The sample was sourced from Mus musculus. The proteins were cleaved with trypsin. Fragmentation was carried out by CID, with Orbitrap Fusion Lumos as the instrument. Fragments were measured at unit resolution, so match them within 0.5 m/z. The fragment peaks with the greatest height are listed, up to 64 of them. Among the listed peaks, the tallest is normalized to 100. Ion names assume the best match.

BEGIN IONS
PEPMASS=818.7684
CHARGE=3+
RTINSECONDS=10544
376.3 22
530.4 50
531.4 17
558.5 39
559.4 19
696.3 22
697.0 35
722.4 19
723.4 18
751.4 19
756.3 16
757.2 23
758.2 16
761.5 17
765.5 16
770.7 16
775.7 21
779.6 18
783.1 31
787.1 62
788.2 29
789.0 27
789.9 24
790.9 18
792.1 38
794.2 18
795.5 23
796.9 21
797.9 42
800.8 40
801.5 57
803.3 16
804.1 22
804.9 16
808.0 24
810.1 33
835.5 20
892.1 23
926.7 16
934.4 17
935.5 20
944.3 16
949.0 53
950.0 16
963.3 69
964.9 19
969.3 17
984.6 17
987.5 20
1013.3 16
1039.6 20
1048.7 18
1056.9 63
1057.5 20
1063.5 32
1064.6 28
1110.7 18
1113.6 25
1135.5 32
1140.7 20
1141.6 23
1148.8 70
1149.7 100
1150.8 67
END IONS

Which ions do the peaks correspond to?
* 376.3 = y1 +K[TMT6plex]
* 530.4 = y3 +PG
* 944.3 = y6 +REE
* 558.5 = y8++ +GN
* 696.3 = y10++ +FE
* 949.0 = y14++
* 1013.3 = y15++ +E
* 1056.9 = y16++ +S
* 722.4 = b4
* 835.5 = b5 +I
* 934.4 = b6 +V
* 1063.5 = b7 +E
* 963.3 = b14++
* 531.4 = y3 iso1

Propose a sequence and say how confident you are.
[TMT6plex]-ISEYIVEFEGNREEPGK[TMT6plex], probability 99%

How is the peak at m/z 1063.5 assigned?
What appears at m/z 1063.5 is b7, namely the first 7 residues (ISEYIVE), charge 1+.

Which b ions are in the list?
b4, b5, b6, b7 and b14.

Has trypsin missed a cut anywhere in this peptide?
1, after R12.